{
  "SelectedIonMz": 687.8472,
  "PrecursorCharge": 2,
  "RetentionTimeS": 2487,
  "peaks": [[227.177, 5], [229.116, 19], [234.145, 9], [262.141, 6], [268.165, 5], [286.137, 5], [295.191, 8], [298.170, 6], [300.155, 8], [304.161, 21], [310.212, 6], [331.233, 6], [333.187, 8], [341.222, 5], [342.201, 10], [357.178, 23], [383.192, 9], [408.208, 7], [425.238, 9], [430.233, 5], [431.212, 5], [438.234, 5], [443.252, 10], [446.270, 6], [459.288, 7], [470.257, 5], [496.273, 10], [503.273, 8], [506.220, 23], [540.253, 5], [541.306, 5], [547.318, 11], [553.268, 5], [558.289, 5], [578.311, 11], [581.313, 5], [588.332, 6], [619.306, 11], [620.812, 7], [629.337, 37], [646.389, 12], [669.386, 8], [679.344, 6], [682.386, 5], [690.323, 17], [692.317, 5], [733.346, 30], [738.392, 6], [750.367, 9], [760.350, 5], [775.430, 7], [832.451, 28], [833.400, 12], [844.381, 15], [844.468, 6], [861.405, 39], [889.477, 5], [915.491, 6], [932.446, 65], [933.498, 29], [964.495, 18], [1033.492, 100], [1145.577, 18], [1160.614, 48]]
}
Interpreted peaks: y2+ +ER 304.161; y4+ +SD 506.220; y5+ +L 619.306; y6+ +N 733.346; y7+ +Q 861.405; y7++ 431.212; y8+ +A 932.446; y9+ +T 1033.492; b2+ +DL 229.116; b3+ +I 342.201; b4+ +T 443.252; y7-NH3+ 844.381; b4-H2O+ 425.238; b5-H2O+ 496.273; prec-NH3++ 679.344; int LI 227.177
Suggested sequence: DLITAQNLSDER [very high]
Molecular formula: C56H95N17O23
Precursor error: +0.9 ppm
Bond coverage: 8 of 11
Precursor neutral mass: 1373.680 Da

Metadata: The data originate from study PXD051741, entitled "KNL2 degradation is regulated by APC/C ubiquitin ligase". Taxonomy: Arabidopsis thaliana. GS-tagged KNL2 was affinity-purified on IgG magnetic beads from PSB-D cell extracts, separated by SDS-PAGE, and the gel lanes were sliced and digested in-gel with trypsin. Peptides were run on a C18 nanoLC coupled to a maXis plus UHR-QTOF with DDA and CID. Sample details: extract: IgG bead affinity purification, in-gel tryptic digest. Protein cleavage by trypsin. The instrument used was maXis.